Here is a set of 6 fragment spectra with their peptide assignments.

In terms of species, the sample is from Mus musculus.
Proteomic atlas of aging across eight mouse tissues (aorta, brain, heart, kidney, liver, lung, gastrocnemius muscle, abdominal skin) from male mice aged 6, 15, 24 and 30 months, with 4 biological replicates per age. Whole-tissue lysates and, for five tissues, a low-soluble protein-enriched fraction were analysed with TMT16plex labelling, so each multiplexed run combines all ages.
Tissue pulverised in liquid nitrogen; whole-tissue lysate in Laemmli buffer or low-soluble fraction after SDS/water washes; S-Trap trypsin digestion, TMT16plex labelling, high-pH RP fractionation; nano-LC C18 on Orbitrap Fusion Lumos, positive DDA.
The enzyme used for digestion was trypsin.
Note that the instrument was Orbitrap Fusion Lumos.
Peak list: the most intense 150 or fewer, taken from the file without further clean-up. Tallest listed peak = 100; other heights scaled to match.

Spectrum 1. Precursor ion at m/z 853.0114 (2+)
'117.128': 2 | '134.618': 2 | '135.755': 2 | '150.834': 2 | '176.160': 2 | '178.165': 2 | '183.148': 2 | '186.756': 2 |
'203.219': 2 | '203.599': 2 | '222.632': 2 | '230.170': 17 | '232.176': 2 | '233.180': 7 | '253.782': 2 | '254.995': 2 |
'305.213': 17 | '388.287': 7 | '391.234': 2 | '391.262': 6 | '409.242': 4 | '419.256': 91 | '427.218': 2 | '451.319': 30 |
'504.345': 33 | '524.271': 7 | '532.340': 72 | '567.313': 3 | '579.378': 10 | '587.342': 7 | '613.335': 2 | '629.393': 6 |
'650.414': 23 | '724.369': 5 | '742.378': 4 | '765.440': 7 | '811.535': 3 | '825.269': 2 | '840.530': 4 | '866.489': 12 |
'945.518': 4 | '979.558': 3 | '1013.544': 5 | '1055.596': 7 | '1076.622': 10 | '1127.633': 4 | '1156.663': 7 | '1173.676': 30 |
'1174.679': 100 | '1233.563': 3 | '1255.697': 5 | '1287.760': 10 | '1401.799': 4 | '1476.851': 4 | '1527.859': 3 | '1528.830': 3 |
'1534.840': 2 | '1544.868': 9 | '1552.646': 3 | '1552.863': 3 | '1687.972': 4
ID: [TMTpro]-NLPPLTDAQK[TMTpro]
Confidence in the match: 99%
Precursor mass error: +0.9 ppm
Peaks accounted for: 305.213 whole tag, 391.262 a1, 409.242 internal PPLT, 419.256 b1, 427.218 internal PLTD, 451.319 y1, 504.345 a2, 524.271 internal PPLTD, 532.340 b2, 579.378 y2, 587.342 y8++, 629.393 b3, 650.414 y3, 765.440 y4, 866.489 y5, 1055.596 b7, 1076.622 y7, 1173.676 y8

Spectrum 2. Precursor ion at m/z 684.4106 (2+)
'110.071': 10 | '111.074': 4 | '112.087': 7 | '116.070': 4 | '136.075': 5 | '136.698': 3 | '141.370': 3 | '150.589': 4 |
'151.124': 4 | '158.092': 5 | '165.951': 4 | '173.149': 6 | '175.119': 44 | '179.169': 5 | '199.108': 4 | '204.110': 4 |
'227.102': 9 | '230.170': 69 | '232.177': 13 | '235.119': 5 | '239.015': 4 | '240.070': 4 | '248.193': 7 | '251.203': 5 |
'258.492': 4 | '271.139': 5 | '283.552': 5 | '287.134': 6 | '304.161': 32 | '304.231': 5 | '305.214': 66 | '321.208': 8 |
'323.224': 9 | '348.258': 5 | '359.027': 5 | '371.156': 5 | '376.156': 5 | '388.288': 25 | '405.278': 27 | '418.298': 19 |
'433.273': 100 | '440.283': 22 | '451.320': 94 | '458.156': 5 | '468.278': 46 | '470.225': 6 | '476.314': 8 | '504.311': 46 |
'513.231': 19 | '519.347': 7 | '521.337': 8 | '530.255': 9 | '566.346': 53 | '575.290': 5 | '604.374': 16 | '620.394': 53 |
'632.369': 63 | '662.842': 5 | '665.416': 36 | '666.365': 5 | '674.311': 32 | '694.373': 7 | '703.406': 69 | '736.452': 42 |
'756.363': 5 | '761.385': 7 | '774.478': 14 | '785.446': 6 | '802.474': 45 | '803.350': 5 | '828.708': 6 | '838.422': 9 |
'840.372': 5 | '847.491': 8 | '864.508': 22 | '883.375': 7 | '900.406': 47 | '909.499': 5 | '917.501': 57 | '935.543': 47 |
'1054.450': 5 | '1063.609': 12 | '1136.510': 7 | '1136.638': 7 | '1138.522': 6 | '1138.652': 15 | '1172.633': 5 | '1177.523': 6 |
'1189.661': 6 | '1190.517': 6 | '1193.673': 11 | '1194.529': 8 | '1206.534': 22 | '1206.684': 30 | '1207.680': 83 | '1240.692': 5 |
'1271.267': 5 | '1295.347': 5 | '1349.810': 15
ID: [TMTpro]-QAQAVDK[TMTpro]
Confidence in the match: 99%
Precursor mass error: +0.1 ppm
Peaks accounted for: 271.139 internal AQA, 305.214 whole tag, 405.278 a1, 433.273 b1, 451.320 y1, 468.278 y6++, 476.314 a2, 504.311 b2, 566.346 y2, 604.374 a3, 632.369 b3, 665.416 y3, 703.406 b4, 736.452 y4, 774.478 a5, 785.446 b5-NH3, 802.474 b5, 847.491 y5-NH3, 864.508 y5, 917.501 b6, 935.543 y6

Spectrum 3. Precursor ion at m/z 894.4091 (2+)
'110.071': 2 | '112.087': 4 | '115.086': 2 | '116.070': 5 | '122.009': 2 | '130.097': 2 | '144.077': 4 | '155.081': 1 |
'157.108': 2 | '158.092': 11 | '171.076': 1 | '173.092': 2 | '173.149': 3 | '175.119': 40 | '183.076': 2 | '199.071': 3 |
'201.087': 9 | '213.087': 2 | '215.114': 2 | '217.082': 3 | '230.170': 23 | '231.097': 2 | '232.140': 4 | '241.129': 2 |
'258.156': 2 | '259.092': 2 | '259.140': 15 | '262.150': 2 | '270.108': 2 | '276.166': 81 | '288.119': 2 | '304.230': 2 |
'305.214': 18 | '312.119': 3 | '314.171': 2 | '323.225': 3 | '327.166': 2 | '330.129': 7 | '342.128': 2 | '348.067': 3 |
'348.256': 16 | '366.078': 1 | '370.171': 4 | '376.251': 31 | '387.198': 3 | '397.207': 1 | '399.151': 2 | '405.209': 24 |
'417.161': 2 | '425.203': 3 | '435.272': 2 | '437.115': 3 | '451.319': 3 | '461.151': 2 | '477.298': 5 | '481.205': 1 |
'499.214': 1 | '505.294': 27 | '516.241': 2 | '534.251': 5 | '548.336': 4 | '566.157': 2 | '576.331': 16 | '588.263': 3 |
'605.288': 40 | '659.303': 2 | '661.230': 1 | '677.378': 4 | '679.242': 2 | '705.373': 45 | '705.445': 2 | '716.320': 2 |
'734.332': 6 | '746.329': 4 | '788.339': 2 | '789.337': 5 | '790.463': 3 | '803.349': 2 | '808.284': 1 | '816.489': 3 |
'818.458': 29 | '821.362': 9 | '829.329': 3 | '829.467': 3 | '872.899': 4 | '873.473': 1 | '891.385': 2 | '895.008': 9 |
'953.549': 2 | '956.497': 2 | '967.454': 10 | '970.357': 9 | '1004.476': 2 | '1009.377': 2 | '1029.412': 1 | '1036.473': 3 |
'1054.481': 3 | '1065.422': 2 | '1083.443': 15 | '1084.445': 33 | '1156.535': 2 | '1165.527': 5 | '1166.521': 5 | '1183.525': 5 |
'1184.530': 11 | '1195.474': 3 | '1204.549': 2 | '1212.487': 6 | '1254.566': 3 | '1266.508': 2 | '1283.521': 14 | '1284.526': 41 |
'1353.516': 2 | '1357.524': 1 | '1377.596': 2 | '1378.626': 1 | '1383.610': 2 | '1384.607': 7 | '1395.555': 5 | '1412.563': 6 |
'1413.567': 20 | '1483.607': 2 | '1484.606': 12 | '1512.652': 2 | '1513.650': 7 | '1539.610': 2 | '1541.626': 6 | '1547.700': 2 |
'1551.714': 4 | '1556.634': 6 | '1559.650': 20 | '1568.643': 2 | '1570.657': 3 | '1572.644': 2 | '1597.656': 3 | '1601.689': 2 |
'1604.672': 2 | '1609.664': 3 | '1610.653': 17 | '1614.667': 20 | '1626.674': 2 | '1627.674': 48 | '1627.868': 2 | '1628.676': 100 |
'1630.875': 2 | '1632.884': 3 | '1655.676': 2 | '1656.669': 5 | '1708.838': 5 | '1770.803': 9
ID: [+304.2071]-AEAELC[+45.9877]SEAEETR
Confidence in the match: 90%
Peaks accounted for: 112.087 R-NH3 immonium, 157.108 y1-H2O, 158.092 y1-NH3, 173.092 internal EA-CO, 175.119 y1, 183.076 internal EA-H2O, 199.071 internal SE-H2O, 201.087 internal EA, 213.087 internal ET-H2O, 217.082 internal SE, 231.097 internal ET, 258.156 y2-H2O, 259.092 internal EE, 259.140 y2-NH3, 270.108 internal SEA-H2O, 276.166 y2, 288.119 internal SEA, 305.214 whole tag, 312.119 internal EAE-H2O, 314.171 internal AEL, 330.129 internal EAE, 348.067 internal C[+45.9877]SE-H2O, 348.256 a1, 366.078 internal C[+45.9877]SE, 376.251 b1, 387.198 y3-H2O, 405.209 y3, 417.161 internal SEAE, 437.115 internal C[+45.9877]SEA, 477.298 a2, 505.294 b2, 516.241 y4-H2O, 534.251 y4, 548.336 a3, 576.331 b3, 588.263 y5-NH3, 605.288 y5, 677.378 a4, 705.373 b4, 716.320 y6-H2O, 734.332 y6, 790.463 a5, 803.349 y7-H2O, 818.458 b5, 821.362 y7, 967.454 b6, 970.357 y8, 1036.473 b7-H2O, 1054.481 b7, 1083.443 y9, 1165.527 b8-H2O, 1166.521 b8-H2O iso1, 1183.525 b8, 1212.487 y10, 1254.566 b9, 1266.508 y11-NH3, 1283.521 y11, 1383.610 b10, 1412.563 y12, 1512.652 b11

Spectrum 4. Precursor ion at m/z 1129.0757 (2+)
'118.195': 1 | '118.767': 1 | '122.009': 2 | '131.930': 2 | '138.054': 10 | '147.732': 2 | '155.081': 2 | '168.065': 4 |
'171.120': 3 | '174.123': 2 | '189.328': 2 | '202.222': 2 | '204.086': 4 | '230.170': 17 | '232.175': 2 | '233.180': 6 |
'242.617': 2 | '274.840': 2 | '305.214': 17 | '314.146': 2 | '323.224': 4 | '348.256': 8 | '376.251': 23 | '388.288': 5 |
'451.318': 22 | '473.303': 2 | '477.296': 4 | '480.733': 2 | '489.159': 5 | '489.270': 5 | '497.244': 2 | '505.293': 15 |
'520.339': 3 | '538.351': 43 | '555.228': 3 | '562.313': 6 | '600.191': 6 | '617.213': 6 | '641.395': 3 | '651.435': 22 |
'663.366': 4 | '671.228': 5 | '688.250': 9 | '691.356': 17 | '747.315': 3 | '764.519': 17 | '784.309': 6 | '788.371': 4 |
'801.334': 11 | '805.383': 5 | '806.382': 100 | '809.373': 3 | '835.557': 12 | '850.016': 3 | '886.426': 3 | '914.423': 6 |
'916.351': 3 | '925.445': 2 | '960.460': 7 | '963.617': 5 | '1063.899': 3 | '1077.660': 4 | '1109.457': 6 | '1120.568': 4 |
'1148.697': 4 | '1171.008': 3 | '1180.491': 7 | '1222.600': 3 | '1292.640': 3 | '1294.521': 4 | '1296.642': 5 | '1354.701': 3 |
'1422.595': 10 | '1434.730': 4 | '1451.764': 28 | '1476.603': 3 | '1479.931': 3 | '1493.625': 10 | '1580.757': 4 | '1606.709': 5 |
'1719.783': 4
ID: [+304.2071]-AEGEDPGC[+45.9877]ANQALISK[+304.2071]
Confidence in the match: 90%
Peaks accounted for: 155.081 internal PG, 305.214 whole tag, 314.146 internal ANQ, 348.256 a1, 376.251 b1, 451.318 y1, 477.296 a2, 489.159 internal PGC[+45.9877]AN, 505.293 b2, 520.339 y2-H2O, 538.351 y2, 562.313 b3, 617.213 internal PGC[+45.9877]ANQ, 651.435 y3, 663.366 a4, 691.356 b4, 764.519 y4, 788.371 b5-H2O, 806.382 b5, 835.557 y5, 960.460 b7, 963.617 y6, 1077.660 y7, 1109.457 b8, 1120.568 prec-NH3++, 1148.697 y8, 1180.491 b9, 1294.521 b10, 1354.701 y10, 1422.595 b11, 1434.730 y11-NH3, 1451.764 y11, 1476.603 b12-NH3, 1493.625 b12, 1606.709 b13, 1719.783 b14

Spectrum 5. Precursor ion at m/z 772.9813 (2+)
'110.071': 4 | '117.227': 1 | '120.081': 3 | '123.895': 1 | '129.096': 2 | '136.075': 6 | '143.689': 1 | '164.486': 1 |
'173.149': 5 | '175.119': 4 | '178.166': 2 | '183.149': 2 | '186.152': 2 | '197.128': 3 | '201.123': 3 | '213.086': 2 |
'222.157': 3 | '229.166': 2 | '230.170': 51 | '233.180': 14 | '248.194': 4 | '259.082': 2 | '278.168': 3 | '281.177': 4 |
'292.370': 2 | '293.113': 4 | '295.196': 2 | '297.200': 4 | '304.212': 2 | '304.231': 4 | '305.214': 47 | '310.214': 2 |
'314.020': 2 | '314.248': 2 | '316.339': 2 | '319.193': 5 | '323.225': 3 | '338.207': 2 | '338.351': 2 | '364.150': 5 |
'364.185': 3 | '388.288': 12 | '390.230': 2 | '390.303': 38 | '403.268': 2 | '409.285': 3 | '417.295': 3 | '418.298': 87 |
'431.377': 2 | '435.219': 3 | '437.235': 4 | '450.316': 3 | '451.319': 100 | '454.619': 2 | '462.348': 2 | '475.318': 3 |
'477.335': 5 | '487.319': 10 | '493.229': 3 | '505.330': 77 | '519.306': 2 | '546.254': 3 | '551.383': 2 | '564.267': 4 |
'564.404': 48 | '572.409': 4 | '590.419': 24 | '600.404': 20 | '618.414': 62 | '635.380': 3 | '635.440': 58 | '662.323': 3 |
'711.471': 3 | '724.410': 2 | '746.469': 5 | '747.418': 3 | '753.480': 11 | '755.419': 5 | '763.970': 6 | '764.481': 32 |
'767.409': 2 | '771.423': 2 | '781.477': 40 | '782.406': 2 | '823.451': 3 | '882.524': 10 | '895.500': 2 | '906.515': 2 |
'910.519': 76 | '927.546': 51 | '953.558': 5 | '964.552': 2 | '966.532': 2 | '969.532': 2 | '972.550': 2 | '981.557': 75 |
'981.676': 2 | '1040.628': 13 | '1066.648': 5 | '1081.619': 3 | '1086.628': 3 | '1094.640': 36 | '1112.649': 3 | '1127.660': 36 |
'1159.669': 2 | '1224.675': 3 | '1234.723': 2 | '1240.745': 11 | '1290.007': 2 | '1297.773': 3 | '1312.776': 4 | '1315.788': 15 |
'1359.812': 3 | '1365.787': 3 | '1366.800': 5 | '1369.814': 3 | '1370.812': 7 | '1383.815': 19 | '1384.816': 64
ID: [TMTpro]-LSIYEALK[TMTpro]
Confidence in the match: 99%
Precursor mass error: +0.6 ppm
Peaks accounted for: 136.075 Y immonium, 201.123 internal SI, 293.113 internal YE, 305.214 whole tag, 364.150 internal YEA, 364.185 internal SIY, 390.303 a1, 418.298 b1, 451.319 y1, 477.335 a2, 487.319 b2-H2O, 493.229 internal SIYE, 505.330 b2, 564.404 y2, 590.419 a3, 600.404 b3-H2O, 618.414 b3, 635.440 y3, 746.469 y4-H2O, 753.480 a4, 763.970 prec-H2O++, 764.481 y4, 781.477 b4, 882.524 a5, 910.519 b5, 927.546 y5, 953.558 a6, 981.557 b6, 1040.628 y6, 1066.648 a7, 1094.640 b7, 1127.660 y7

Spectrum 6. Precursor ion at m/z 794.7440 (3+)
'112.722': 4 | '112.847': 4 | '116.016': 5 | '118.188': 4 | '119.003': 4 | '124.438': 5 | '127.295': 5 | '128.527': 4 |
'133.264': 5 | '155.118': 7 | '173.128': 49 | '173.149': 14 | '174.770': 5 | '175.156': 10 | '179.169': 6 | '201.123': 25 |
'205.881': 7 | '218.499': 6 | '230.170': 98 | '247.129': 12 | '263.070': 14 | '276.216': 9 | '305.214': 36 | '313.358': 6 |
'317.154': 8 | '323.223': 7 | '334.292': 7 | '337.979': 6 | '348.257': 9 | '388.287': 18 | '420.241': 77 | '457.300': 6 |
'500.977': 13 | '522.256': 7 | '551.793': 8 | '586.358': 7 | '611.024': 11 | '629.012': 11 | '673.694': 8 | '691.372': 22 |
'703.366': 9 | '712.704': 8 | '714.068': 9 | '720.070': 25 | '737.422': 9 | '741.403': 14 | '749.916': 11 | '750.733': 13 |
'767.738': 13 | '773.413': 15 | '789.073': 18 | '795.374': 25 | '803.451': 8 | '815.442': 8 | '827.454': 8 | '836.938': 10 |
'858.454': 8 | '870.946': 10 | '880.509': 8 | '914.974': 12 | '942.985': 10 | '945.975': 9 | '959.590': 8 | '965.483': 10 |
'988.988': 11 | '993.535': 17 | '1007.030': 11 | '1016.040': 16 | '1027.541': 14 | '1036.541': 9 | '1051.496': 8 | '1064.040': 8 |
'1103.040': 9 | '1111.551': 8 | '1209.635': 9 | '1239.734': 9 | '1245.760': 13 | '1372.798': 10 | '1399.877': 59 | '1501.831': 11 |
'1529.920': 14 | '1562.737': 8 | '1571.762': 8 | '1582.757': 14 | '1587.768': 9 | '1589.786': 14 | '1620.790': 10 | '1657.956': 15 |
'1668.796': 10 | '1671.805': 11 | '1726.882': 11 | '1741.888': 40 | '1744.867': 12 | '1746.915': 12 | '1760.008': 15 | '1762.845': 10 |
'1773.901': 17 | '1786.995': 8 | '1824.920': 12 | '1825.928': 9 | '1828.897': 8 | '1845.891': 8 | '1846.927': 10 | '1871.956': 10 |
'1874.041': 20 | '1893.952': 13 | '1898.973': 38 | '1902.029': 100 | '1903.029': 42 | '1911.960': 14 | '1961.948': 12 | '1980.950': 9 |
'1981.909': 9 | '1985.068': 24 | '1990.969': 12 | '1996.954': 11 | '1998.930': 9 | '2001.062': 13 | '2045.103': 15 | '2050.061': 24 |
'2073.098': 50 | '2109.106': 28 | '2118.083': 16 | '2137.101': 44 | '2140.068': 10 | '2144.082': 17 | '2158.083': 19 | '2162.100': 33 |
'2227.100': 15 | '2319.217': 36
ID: [TMTpro]-DK[TMTpro]K[TMTpro]DEEEDM[Oxidation]SLD
Confidence in the match: 95%
Precursor mass error: +0.5 ppm
Peaks accounted for: 247.129 y2, 305.214 whole tag, 420.241 b1, 773.413 prec-CH4SO+++, 789.073 prec-NH3+++, 1399.877 b4, 1657.956 b6, 1786.995 b7, 1874.041 a8, 1898.973 y11-CH4SO, 1902.029 b8, 1903.029 b8 iso1, 1985.068 b9-CH4SO, 2118.083 b10-H2O